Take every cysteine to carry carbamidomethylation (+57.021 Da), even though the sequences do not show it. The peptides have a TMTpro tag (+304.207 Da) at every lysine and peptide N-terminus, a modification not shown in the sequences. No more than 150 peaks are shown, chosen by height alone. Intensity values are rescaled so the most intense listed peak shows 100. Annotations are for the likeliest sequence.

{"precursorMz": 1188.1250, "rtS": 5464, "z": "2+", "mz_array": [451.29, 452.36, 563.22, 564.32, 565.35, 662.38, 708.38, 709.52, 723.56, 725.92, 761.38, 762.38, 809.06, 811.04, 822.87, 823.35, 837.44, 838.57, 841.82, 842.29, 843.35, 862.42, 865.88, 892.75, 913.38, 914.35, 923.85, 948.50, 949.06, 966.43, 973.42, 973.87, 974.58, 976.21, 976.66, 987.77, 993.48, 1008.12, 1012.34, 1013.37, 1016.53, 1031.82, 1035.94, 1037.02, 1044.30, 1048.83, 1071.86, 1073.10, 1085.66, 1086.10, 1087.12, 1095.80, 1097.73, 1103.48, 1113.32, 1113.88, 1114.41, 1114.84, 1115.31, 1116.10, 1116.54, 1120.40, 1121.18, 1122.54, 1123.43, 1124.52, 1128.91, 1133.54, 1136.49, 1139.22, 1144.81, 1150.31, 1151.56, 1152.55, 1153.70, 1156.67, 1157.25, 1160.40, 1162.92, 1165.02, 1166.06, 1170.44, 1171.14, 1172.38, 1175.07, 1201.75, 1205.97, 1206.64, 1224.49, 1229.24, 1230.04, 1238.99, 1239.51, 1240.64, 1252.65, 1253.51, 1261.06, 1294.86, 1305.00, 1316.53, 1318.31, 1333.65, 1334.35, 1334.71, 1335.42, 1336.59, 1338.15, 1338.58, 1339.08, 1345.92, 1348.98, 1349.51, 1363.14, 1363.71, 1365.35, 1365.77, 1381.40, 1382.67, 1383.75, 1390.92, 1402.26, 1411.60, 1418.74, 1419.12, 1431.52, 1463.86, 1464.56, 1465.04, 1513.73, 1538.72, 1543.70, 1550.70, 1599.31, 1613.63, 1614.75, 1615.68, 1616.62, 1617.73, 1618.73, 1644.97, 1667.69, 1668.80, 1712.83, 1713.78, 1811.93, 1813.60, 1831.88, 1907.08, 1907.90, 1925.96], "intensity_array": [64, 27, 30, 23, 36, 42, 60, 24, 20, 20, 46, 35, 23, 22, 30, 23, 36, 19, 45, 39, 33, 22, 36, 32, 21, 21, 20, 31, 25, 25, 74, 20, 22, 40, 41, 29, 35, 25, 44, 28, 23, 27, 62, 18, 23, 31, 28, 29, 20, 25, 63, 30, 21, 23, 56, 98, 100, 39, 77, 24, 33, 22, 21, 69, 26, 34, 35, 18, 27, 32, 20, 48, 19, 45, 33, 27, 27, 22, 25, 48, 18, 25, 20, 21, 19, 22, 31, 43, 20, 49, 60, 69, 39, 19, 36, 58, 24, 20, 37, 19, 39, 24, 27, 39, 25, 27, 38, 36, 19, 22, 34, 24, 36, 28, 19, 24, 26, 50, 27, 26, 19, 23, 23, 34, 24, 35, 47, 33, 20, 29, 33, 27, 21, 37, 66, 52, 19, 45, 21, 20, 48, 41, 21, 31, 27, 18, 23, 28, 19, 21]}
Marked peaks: y1+ at 451.29, y2+ at 564.32, y4+ at 708.38, y5+ at 837.44, y6+ at 966.43, y7+ at 1152.55, y8+ at 1253.51, y9+ at 1382.67, y10+ at 1513.73, y11+ at 1614.75, y12+ at 1713.78, b2+ at 563.22, b3+ at 662.38, b4+ at 761.38, b5+ at 862.42, b6+ at 993.48, b7+ at 1122.54, b10+ at 1538.72, b11+ at 1667.69, b13+ at 1811.93, y1+ isotope at 452.36, y4+ isotope at 709.52, y5+ isotope at 838.57, b7+ isotope at 1123.43, y7+ isotope at 1153.70, y9+ isotope at 1383.75, y11+ isotope at 1615.68, b11+ isotope at 1668.80
Hits: {"EEVVTMETWQ(+0.98)EGSLK": 0.90}
PTMs: deamidation on Q10
Molecular formula: C92[13C]14H169N19[15N]4O35S
Monoisotopic mass: 2374.2223 Da
Mass error: +5.5 ppm
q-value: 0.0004
Neutral mass: 2374.235 Da
Residues whose order the peaks leave open: E1-E2, G12-S13

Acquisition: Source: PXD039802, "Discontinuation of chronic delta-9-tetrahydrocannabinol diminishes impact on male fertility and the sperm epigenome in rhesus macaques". Sample organism: Macaca mulatta. The sample: run type: fraction series; material: seminal fluid; mixed conditions: pre-THC, moderate THC, heavy THC and post-discontinuation samples plus pooled reference. The enzyme used for digestion was trypsin. Instrument used: Orbitrap Fusion. The fragment scans are low resolution (about ±0.5 m/z).